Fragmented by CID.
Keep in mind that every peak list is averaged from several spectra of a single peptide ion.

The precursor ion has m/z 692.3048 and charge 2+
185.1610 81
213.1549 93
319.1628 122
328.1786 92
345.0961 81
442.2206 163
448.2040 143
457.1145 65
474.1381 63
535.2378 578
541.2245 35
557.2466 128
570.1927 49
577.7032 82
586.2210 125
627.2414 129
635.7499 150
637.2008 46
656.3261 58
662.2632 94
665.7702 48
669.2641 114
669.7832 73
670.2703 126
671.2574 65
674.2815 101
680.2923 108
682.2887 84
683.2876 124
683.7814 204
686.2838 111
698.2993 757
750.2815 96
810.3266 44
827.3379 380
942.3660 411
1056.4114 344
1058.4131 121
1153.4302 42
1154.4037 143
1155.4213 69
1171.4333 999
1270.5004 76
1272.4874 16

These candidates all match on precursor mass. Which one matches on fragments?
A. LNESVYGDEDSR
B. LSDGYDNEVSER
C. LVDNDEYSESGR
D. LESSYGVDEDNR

Selected: C, LVDNDEYSESGR.

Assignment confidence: very high
Fragment annotation: y3 +SGR at 319.1628, y4 +E at 448.2040, y5 +S at 535.2378, y6 +Y at 698.2993, y7 +E at 827.3379, y8 +D at 942.3660, y9 +N at 1056.4114, y10 +D at 1171.4333, y10^2 at 586.2210, y11 +V at 1270.5004, y11^2 at 635.7499, b2 +LV at 213.1549, b3 +D at 328.1786, b4 +N at 442.2206, b5 +D at 557.2466, b6 +E at 686.2838, y6-H2O at 680.2923, y7-NH3 at 810.3266, y10-H2O at 1153.4302, y10-NH3 at 1154.4037, y10-NH3^2 at 577.7032, y11-NH3^2 at 627.2414, b6-NH3 at 669.2641, a2 at 185.1610, p-H2O^2 at 683.2876, p-NH3^2 at 683.7814, int. DND at 345.0961, int. DNDE at 474.1381, y10-NH3 13C at 1155.4213